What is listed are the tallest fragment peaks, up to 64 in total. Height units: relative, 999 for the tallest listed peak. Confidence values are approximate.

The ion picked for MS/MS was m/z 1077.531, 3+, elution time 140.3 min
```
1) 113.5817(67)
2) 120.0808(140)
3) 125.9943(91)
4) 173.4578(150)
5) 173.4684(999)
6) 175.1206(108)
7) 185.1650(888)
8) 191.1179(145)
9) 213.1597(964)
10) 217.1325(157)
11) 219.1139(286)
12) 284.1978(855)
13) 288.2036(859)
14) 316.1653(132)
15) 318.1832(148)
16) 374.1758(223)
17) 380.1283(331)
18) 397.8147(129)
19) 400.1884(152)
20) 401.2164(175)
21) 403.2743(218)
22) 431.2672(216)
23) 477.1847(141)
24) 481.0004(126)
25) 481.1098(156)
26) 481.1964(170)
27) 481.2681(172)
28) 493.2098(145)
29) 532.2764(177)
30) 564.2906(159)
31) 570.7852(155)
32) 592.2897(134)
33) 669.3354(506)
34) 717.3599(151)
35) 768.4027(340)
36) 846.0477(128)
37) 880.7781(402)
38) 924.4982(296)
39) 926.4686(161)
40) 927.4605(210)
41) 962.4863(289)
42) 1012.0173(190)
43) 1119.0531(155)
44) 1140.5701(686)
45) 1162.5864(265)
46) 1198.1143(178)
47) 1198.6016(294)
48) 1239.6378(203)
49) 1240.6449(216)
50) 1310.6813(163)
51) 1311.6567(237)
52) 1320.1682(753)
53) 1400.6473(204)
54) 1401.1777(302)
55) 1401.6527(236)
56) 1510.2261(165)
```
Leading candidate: LVAFC[Carboxymethyl]PFASSQVALENANAVSEGVVHEDLR (99%)
Chemical formula: C141H220N38O47S
Calculated monoisotopic mass: 3229.5714 Da
Share of listed intensity explained: 66%
Source protein: Nucleolar protein 56 (NOP56, O00567)
Location: 48-77
Organism: Homo sapiens
Fragment ions:
175.1206	y1 +R
288.2036	y2 +L
532.2764	y4 +ED
669.3354	y5 +H
768.4027	y6 +V
924.4982	y8 +GV
1140.5701	y10 +SE
570.7852	y10²⁺
1239.6378	y11 +V
1310.6813	y12 +A
926.4686	y17²⁺
1119.0531	y21²⁺
1162.5864	y22²⁺ +S
1198.1143	y23²⁺ +A
1320.1682	y25²⁺ +PF
1400.6473	y26²⁺ +C[Carboxymethyl]
213.1597	b2 +LV
284.1978	b3 +A
431.2672	b4 +F
592.2897	b5 +C[Carboxymethyl]
1311.6567	y25-NH3²⁺
185.1650	a2
403.2743	a4
564.2906	a5
191.1179	int AF-CO
219.1139	int AF
316.1653	int PFA
318.1832	int VAF
380.1283	int AFC[Carboxymethyl]
477.1847	int AFC[Carboxymethyl]P
120.0808	imm(F)
1240.6449	y11 iso1

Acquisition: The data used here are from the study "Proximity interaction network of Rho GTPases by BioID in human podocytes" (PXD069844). The sample is from Homo sapiens. The sample: material: immortalized podocytes, streptavidin pulldown; treatment: BioID bait Rac1; genotype: nucleotide-free mutant. Proteins were subjected to digestion with trypsin. Mass spectrometer used: Orbitrap Fusion.